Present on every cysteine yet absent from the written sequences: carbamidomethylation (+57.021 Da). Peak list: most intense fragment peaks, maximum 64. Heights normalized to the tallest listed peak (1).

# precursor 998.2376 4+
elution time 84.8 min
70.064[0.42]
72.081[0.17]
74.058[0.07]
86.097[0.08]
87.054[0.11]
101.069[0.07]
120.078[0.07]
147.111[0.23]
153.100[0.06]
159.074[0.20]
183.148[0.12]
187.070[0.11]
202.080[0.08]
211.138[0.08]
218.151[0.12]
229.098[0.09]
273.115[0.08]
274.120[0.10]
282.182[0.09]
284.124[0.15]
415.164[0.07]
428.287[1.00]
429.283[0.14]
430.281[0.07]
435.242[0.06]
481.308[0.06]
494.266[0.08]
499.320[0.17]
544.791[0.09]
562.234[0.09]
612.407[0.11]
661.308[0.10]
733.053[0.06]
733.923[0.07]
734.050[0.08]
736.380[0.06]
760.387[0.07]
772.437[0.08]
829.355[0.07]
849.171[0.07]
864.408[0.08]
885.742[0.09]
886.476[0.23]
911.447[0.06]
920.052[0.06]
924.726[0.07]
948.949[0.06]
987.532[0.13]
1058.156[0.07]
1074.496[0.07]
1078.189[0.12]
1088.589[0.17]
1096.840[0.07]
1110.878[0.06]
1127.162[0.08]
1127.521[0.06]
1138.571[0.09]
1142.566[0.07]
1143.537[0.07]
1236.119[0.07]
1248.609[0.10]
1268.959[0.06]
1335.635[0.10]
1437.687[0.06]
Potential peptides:
- DAPMFVVGVNEHEYKPELDIVSNASCTTNCLAPLAK (fairly confident)
Modifications: only the fixed ones
Molecular formula: C173H273N45O57S3
Precursor error: +5.1 ppm
Backbone bonds with an ion: 17 of 35
Source protein: Glyceraldehyde-3-phosphate dehydrogenase (L484_006727, W9RTC6)
Protein positions: 132-167
Precursor neutral mass: 3988.921 Da
Stretches of unproven order: D1-A2, V7-I20, V21-A24, P33-L34
Peak labels:
70.064[0.42] (imm(P))
72.081[0.17] (imm(V))
74.058[0.07] (unassigned)
86.097[0.08] (imm(L/I))
87.054[0.11] (imm(N))
101.069[0.07] (unassigned)
120.078[0.07] (imm(F))
147.111[0.23] (y1)
153.100[0.06] (unassigned)
159.074[0.20] (a2)
183.148[0.12] (unassigned)
187.070[0.11] (b2)
202.080[0.08] (SN internal)
211.138[0.08] (unassigned)
218.151[0.12] (y2)
229.098[0.09] (unassigned)
273.115[0.08] (unassigned)
274.120[0.10] (CL internal)
282.182[0.09] (LAP internal)
284.124[0.15] (b3)
415.164[0.07] (b4)
428.287[1.00] (y4)
429.283[0.14] (unassigned)
430.281[0.07] (unassigned)
435.242[0.06] (unassigned)
481.308[0.06] (unassigned)
494.266[0.08] (y9 2+)
499.320[0.17] (y5)
544.791[0.09] (y10 2+)
562.234[0.09] (b5)
612.407[0.11] (y6)
661.308[0.10] (b6)
733.053[0.06] (unassigned)
733.923[0.07] (unassigned)
734.050[0.08] (unassigned)
736.380[0.06] (unassigned)
760.387[0.07] (unassigned)
772.437[0.08] (y7)
829.355[0.07] (unassigned)
849.171[0.07] (unassigned)
864.408[0.08] (unassigned)
885.742[0.09] (unassigned)
886.476[0.23] (y8)
911.447[0.06] (unassigned)
920.052[0.06] (unassigned)
924.726[0.07] (unassigned)
948.949[0.06] (unassigned)
987.532[0.13] (y9)
1058.156[0.07] (unassigned)
1074.496[0.07] (unassigned)
1078.189[0.12] (unassigned)
1088.589[0.17] (y10)
1096.840[0.07] (unassigned)
1110.878[0.06] (unassigned)
1127.162[0.08] (unassigned)
1127.521[0.06] (unassigned)
1138.571[0.09] (unassigned)
1142.566[0.07] (b20 2+)
1143.537[0.07] (unassigned)
1236.119[0.07] (unassigned)
1248.609[0.10] (y11)
1268.959[0.06] (unassigned)
1335.635[0.10] (y12)
1437.687[0.06] (unassigned)

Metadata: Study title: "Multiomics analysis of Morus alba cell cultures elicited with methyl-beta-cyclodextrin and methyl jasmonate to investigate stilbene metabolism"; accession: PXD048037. Taxonomy: Morus alba. Sample conditions: material: suspension culture cells; extract: total protein, phenol extraction, tryptic digest; time: 24 h. The peptides result from digestion with trypsin. The instrument in this experiment was 6550 iFunnel Q-TOF LC/MS; ions were fragmented by CID.